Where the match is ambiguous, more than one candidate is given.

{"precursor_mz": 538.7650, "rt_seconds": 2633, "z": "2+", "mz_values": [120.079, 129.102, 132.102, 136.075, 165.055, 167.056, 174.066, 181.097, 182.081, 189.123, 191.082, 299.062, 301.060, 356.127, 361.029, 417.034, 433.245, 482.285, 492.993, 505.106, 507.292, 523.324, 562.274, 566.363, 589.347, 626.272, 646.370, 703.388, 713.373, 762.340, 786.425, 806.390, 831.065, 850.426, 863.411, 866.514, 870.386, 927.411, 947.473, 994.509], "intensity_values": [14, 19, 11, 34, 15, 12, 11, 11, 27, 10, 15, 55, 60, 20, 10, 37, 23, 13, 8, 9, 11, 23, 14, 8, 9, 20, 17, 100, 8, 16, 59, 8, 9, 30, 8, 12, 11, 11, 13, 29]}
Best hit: EPM[Oxidation]GGRPFGL (confidence 99%)
PTMs: oxidation on M3
Chemical formula: C47H73N13O14S
Theoretical neutral mass: 1075.5121 Da
Mass error: +3.1 ppm
Bonds covered: 8 of 9
Source protein: Translocon-associated protein subunit alpha (SSR1, P43307)
Taxon: Homo sapiens
Neutral mass: 1075.515 Da
Residues the ladder does not order: P7-F8
Fragment annotation:
120.079,imm. F
132.102,y1
189.123,y2
356.127,b3-H2O
433.245,y4
589.347,y5
626.272,b6-H2O
646.370,y6
703.388,y7
786.425,y8-CH4SO
850.426,y8
870.386,b8-H2O
927.411,b9-H2O
947.473,y9

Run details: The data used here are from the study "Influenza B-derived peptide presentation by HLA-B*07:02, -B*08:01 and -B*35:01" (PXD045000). Organism of origin: Homo sapiens. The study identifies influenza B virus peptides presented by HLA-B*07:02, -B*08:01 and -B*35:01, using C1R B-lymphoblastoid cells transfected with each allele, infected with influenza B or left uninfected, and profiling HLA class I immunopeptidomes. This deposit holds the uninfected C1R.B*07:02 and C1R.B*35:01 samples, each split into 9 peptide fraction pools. The sample: strain: C1R.B*35:01; material: B-lymphoblastoid cells; genotype: transfected with HLA-B*35:01; treatment: uninfected; extract: HLA class I peptides immunopurified with W6/32 antibody; fraction: pool 4. These peptides were analyzed without prior protease digestion. For these measurements the instrument was Q Exactive.